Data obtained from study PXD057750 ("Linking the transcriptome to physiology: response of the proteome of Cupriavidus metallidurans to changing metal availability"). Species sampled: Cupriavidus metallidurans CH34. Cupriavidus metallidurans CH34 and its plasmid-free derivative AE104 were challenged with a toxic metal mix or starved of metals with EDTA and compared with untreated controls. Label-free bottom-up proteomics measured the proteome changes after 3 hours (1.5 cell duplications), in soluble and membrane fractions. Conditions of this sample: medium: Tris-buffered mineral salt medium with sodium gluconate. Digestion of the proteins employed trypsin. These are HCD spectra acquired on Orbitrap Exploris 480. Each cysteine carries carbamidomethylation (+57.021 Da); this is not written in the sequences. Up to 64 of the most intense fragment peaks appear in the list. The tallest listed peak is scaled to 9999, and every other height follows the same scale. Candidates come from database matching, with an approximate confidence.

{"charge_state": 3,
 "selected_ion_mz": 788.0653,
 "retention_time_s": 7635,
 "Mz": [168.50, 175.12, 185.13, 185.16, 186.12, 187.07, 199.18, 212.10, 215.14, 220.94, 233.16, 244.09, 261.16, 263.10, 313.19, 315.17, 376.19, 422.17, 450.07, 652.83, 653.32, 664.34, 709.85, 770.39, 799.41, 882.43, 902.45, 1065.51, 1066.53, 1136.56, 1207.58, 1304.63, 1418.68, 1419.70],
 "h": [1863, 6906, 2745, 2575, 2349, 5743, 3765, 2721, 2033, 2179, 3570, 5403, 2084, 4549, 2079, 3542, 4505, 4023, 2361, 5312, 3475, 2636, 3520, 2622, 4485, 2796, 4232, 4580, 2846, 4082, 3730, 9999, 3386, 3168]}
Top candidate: GEGVDFIIINPAAYTHTSVAMR
How sure: good
Mods: none
Chemical formula: C105H164N28O32S
Theoretical neutral mass: 2361.1787 Da
Error: -2.0 ppm
Intensity explained: 61%
Bonds covered: 10 of 21
From protein: 3-dehydroquinate dehydratase (aroQ, Q1LIU1)
Taxon: Cupriavidus metallidurans
Neutral mass: 2361.174 Da
Stretches of unproven order: G1-E2, V4-I9, T15-H16, T17-M21
Peak annotations: y(1) = 175.12 | y(6) = 664.34 | y(8) = 902.45 | y(9) = 1065.51 | y(10) = 1136.56 | y(11) = 1207.58 | y(12) = 1304.63 | y(12)^2 = 652.83 | y(13) = 1418.68 | y(13)^2 = 709.85 | b(2) = 187.07 | b(3) = 244.09 | internal NP = 212.10 | internal FI-28 = 233.16 | internal FI = 261.16 | internal DF = 263.10 | internal DFI = 376.19